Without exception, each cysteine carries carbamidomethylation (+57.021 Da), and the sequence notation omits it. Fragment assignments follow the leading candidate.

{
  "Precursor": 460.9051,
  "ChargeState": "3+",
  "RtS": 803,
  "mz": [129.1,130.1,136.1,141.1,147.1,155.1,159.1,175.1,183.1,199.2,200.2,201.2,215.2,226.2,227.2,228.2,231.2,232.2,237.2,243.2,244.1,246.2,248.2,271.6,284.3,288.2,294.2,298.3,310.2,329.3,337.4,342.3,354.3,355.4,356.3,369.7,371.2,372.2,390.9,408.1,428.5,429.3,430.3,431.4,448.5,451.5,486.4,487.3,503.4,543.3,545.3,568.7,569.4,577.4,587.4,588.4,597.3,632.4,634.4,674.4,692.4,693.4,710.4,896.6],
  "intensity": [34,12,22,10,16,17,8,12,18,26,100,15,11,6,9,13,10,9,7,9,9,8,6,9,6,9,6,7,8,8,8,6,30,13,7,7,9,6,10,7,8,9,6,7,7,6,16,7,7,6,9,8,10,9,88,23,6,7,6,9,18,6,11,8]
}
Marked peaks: {"129.1": "y1-H2O", "136.1": "immonium Y", "147.1": "y1", "199.2": "a2", "227.2": "b2", "244.1": "y2-NH3", "371.2": "y3-H2O", "486.4": "y4-NH3", "503.4": "y4", "632.4": "y5", "634.4": "y10²⁺", "896.6": "y7"}
Best match: IIEETYENKNK (very high, 99%)
Mods: none; Calculated mass: 1379.6933 Da; Precursor mass error: +0.2 ppm; Precursor neutral mass: 1379.693 Da

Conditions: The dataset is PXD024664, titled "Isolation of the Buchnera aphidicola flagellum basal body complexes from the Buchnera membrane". Species of origin: Buchnera aphidicola str. APS (Acyrthosiphon pisum). Tests a procedure to isolate flagellum basal body complexes from the membrane of the aphid endosymbiont Buchnera aphidicola. Samples were taken at five successive purification steps (lysate, pH 10, first spin, third spin, final pellet) and analysed by proteomics to follow the enrichment of flagellum-related proteins. Conditions of this sample: strain: APS (symbiont of Acyrthosiphon pisum); material: Buchnera cells isolated from pea aphids; host: Acyrthosiphon pisum line LSR1, 4th instar. Cleaved with trypsin. Measurements were performed with Orbitrap Fusion as the instrument. Low-resolution MS/MS; allow 0.5 m/z on fragment masses.